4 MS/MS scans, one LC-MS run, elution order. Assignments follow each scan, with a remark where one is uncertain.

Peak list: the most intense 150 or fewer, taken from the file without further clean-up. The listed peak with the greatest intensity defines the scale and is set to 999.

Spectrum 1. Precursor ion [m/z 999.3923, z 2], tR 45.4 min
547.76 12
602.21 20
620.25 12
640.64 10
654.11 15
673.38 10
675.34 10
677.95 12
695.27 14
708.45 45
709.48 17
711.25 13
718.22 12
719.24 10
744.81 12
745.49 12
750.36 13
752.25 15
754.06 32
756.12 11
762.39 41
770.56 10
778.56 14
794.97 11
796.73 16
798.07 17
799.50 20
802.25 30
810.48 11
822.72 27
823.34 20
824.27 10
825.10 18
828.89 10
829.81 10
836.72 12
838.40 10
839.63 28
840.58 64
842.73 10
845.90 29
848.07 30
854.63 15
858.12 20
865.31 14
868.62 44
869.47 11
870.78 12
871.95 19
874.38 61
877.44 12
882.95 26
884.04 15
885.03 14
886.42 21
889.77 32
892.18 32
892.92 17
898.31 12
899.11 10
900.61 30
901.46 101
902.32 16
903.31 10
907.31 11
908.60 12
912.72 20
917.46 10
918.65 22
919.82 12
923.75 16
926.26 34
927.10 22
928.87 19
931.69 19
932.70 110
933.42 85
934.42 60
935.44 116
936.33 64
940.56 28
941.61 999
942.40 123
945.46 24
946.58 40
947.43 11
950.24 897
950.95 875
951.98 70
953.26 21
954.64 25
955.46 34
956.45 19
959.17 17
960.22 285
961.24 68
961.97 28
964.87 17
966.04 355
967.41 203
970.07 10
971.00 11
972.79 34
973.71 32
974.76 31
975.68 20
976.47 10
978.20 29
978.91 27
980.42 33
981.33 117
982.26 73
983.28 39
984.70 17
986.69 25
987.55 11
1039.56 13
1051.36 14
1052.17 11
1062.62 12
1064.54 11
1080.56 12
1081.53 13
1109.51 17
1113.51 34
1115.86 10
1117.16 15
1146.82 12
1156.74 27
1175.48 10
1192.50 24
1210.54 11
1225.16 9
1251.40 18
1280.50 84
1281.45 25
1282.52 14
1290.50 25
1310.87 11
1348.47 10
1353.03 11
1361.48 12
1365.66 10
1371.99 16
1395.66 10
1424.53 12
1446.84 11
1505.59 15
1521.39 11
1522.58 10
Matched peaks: p-H3PO4^2 = 950.24; b8-NH3 = 901.46; y7-H2O = 933.42; y10 = 1280.50; y5 = 708.45; y12^2 = 762.39; y13^2 = 845.90; y10 M+1 = 1281.45; b11 = 1290.50; y6 = 823.34; y5 M+1 = 709.48; b8-NH3 M+1 = 902.32; y6 M+1 = 824.27
Leading candidate: GYSS[Phospho]QDAEEQDREFEK
ID confidence: high, 95%
Mods: phosphorylation on S4 | Error: +0.6 ppm | Intensity explained: 20% | Organism: Mus musculus

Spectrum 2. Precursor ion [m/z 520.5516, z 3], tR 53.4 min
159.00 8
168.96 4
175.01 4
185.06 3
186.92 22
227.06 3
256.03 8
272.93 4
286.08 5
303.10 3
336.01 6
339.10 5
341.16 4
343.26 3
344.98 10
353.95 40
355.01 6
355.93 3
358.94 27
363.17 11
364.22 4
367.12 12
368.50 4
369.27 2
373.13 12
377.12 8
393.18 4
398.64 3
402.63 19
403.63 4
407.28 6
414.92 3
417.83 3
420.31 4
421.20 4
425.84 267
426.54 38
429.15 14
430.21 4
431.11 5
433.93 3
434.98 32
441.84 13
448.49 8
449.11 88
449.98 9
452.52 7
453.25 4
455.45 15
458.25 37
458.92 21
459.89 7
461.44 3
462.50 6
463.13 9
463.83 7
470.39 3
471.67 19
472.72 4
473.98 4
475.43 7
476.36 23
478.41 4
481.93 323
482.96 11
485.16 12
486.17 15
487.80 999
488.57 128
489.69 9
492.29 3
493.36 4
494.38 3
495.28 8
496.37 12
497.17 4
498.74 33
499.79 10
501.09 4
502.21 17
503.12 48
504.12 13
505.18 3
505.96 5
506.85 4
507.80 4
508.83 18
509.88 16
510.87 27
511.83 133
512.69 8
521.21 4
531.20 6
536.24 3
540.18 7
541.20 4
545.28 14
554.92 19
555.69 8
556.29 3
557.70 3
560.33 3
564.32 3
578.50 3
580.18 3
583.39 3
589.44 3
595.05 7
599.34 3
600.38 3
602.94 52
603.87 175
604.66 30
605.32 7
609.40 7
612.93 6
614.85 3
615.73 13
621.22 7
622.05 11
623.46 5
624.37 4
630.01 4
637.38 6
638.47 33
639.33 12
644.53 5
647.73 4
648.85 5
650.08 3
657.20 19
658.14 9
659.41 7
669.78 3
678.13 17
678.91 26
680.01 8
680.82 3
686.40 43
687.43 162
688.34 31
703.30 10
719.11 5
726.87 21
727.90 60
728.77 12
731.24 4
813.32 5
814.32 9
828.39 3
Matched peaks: p-H3PO4^3 = 487.80; y9^2 = 603.87; y10^2 = 687.43; b3 = 353.95; y7^2 = 498.74; y10-H3PO4^2 = 638.47; b8^2 = 510.87; b3 M+1 = 355.01
Leading candidate: DAS[Phospho]PINRWS[Phospho]PTR
ID confidence: very high, 98%
Mods: phosphorylation on S3 and phosphorylation on S9 | Error: -0.1 ppm | Intensity explained: 39%

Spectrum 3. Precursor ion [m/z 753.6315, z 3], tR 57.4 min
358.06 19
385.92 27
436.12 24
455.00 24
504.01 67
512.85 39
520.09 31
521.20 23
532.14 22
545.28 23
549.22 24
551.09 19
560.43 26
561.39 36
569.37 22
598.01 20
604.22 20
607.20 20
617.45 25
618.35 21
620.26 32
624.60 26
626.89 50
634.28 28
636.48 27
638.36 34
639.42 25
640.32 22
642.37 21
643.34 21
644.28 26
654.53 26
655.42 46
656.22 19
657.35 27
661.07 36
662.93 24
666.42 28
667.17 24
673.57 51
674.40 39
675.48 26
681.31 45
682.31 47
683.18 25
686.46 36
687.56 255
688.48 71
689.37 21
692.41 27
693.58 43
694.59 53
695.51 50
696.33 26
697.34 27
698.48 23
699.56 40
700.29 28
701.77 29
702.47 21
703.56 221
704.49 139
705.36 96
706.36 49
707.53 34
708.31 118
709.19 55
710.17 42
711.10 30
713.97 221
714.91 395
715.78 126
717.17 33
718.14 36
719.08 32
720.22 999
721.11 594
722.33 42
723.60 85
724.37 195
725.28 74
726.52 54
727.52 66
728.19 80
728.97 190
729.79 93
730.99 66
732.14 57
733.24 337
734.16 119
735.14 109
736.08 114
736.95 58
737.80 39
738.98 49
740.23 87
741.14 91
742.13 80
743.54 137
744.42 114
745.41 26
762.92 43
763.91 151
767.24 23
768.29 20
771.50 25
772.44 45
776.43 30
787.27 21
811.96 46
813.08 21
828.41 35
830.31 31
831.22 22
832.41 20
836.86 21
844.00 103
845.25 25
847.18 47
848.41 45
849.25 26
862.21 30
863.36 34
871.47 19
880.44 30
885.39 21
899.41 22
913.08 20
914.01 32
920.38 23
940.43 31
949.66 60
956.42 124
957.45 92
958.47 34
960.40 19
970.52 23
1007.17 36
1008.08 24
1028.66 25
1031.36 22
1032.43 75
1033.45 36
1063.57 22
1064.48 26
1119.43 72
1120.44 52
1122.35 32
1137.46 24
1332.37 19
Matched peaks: y14-H3PO4^2 or y13^2 = 714.91; b6 = 733.24; y14^2 = 763.91; b6 M+1 = 734.16; b12^2 = 708.31; b13-H2O^2 or b13-NH3^2 = 728.19; y6 = 620.26; y10 = 1122.35; b7 = 830.31; y7 = 787.27; b5 = 604.22
Leading candidate: KNDMDEPPPLDYGS[Phospho]GEDDGK
ID confidence: high, 85%
Next best: KNDMDEPPPLDY[Phospho]GSGEDDGK [very low, 15%]
Mods: phosphorylation on S14 | Error: +0.2 ppm | Intensity explained: 14% | Organism: Mus musculus

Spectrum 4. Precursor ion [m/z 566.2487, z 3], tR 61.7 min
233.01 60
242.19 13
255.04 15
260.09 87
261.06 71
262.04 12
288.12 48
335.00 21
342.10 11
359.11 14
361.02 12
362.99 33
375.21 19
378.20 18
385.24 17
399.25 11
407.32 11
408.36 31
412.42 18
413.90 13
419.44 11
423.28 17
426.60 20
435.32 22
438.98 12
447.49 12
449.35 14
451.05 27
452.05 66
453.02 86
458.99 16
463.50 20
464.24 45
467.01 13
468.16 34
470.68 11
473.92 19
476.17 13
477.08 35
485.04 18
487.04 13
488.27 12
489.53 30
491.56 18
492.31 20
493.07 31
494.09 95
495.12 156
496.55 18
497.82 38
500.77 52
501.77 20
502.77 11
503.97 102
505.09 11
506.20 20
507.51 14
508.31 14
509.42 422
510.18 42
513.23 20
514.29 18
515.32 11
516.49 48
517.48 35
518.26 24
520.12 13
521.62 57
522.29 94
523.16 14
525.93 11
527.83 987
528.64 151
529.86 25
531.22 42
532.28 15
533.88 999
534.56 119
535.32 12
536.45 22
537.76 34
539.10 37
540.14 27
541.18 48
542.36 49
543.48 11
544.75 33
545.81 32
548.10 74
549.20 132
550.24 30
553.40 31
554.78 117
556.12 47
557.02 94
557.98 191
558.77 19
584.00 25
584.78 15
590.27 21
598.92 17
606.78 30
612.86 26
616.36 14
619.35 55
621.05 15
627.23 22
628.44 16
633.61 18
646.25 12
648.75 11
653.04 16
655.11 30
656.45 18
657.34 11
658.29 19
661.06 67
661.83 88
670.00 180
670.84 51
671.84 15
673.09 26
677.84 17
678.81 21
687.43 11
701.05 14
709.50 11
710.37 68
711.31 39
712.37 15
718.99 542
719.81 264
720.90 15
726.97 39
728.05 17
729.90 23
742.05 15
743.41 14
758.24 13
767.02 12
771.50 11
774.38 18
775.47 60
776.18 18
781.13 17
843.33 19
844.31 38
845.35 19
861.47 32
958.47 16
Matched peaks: p-H3PO4^3 = 533.88; y11^2 = 718.99; y11-H3PO4^2 = 670.00; y10^2 or b10^2 = 661.83; y2 = 260.09
Leading candidate: FLNRSS[Phospho]QES[Phospho]LDIK
ID confidence: moderate, 80%
Next best: FLNRS[Phospho]SQES[Phospho]LDIK [very low, 20%]
Organism: Mus musculus

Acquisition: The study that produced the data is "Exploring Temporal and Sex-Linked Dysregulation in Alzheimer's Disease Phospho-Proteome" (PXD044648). The specimen is from Mus musculus. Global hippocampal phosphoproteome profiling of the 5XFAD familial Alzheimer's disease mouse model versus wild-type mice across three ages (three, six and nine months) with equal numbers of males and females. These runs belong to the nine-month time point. Hippocampus lysed in 2% SDS with protease/phosphatase inhibitors, FASP digestion with LysC/trypsin, C18 desalting, TiO2 phosphopeptide enrichment; 300 ng injected, randomized; NanoAcquity UPLC with Orbitrap Elite LC-MS/MS. Conditions of this sample: material: hippocampus; time: 9 months of age; extract: TiO2-enriched phosphopeptides. The protease used was trypsin. The mass spectrometer used was LTQ Orbitrap Elite, with CID as the fragmentation method. Fragment masses are of low resolution, good to about 0.5 m/z.